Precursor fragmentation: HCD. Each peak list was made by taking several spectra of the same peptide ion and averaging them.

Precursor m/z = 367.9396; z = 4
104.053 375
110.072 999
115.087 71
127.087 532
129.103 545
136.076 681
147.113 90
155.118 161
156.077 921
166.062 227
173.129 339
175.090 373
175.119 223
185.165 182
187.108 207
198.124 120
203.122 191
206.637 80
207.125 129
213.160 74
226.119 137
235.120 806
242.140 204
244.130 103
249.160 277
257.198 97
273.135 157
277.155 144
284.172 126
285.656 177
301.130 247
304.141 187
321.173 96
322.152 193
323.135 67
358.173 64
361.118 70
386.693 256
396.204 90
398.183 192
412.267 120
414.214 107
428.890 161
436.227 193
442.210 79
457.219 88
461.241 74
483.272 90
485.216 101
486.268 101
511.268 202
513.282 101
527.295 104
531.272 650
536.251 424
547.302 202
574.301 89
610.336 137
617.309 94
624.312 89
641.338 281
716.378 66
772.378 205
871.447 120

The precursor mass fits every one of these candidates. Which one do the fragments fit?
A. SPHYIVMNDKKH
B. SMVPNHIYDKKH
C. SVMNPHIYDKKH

A: SPHYIVMNDKKH. Matching b and y ions: 16 for A, 6 for B and 7 for C.

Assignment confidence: very strong
Ions assigned:
104.053: imm. M
110.072: imm. H
136.076: imm. Y
156.077: y1
198.124: y3-17^2
206.637: y3^2
284.172: y2
304.141: b3-18
321.173: y5^2
322.152: b3
358.173: internal-NDK
361.118: internal-MND
386.693: y6^2
398.183: internal-PHY
412.267: y3
414.214: internal-HYI
428.890: y10^3
436.227: y7^2
457.219: a4
461.241: y11^3
485.216: b4
486.268: internal-NDKK
511.268: internal-PHYI
513.282: internal-HYIV
527.295: y4
574.301: y9^2
610.336: internal-PHYIV
624.312: y5-17
641.338: y5
772.378: y6
871.447: y7